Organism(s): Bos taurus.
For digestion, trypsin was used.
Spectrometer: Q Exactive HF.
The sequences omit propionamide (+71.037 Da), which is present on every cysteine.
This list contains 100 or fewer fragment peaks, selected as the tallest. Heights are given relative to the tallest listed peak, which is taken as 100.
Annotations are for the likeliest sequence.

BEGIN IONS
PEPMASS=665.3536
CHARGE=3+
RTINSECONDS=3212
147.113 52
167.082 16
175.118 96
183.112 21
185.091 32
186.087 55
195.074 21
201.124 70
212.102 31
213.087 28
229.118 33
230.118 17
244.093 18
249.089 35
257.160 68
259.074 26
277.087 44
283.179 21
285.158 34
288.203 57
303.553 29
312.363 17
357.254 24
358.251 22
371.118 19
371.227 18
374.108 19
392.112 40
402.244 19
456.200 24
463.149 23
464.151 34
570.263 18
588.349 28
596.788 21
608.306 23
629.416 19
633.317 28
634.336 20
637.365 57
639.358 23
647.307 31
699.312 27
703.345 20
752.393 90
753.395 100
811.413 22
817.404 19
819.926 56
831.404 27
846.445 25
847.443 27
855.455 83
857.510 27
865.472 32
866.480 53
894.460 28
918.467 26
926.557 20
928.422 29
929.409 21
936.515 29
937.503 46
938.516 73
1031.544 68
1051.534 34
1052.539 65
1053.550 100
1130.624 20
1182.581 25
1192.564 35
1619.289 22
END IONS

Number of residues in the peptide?
Length: 20 residues.

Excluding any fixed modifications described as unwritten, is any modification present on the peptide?
Modifications to report: none.

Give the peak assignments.
175.118 y1 +R; 588.349 y5; 817.404 y7 +ND; 918.467 y8 +T; 1031.544 y9 +L; 1130.624 y10 +V; 634.336 y11++ +H; 819.926 y15++; 855.455 y16++ +A; 186.087 b3 +AGG; 285.158 b4 +V; 846.445 b18++; 811.413 y15-NH3++; 257.160 a4

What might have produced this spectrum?
AGGVASGLNHVLTNDLTAQR [99%]
Probable second peptide in the scan: M(ox)EDALDSYVIR (2+), giving 277.087 b2; 288.203 y2; 392.112 b3; 463.149 b4; 637.365 y5; 752.393 y6; 936.515 y8